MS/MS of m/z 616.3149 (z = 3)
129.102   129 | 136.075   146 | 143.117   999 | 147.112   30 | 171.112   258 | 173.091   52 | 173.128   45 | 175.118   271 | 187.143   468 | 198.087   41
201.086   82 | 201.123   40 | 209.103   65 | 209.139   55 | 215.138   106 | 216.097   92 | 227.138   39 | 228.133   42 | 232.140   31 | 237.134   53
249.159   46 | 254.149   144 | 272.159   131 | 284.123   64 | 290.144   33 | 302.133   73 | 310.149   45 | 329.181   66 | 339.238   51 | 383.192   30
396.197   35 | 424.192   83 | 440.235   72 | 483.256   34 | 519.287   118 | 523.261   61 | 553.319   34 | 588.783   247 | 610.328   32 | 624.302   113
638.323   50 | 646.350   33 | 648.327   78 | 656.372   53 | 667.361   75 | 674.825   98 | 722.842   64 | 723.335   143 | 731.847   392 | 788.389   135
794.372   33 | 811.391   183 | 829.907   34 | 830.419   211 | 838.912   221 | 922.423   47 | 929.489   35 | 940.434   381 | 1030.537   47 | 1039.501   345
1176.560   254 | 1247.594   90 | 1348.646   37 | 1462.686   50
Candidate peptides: {"GITINTAHVEYETKDR": "99%"}
Modifications: none; Formula: C79H127N23O28; Share of listed intensity explained: 81%; Bond coverage: 13 of 15; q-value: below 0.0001; Source protein: Elongation factor Tu, chloroplastic (tufA, A0T0K6); Location: 60-75; Species: Phaeodactylum tricornutum; Order not fixed by the main ion series: G1-I2, T13-K14
Matched peaks:
a2: 143.12
internal-IT-CO: 187.14
y12++: 731.85
y7: 940.43
y8: 1039.50
y1: 175.12
b2: 171.11
y9: 1176.56
y9++: 588.78
y14++: 838.91
y6: 811.39
Imm-Y: 136.08
b3-H2O: 254.15
y12-NH3++: 723.34
y13++: 788.39
b3: 272.16
y4: 519.29
y10++: 624.30
internal-IT: 215.14
y11++: 674.83
internal-NT: 216.10
y10: 1247.59
internal-NTAH: 424.19
y5: 648.33
internal-TIN: 329.18
internal-AH: 209.10
y12-H2O++: 722.84
internal-HV-CO: 209.14
internal-HV: 237.13
internal-TA: 173.09
y12: 1462.69
y7-H2O: 922.42
internal-TAH: 310.15
internal-IN: 228.13
internal-NT-H2O: 198.09
y11: 1348.65
y14-H2O++: 829.91
y2: 290.14
y6-NH3: 794.37

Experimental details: Sample from Phaeodactylum tricornutum. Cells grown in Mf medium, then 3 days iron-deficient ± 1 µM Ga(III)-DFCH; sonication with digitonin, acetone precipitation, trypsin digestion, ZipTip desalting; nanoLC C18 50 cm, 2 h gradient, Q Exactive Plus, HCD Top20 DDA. Experimental condition: material: cells. Peptides were produced with trypsin as the protease. Instrument: Q Exactive Plus.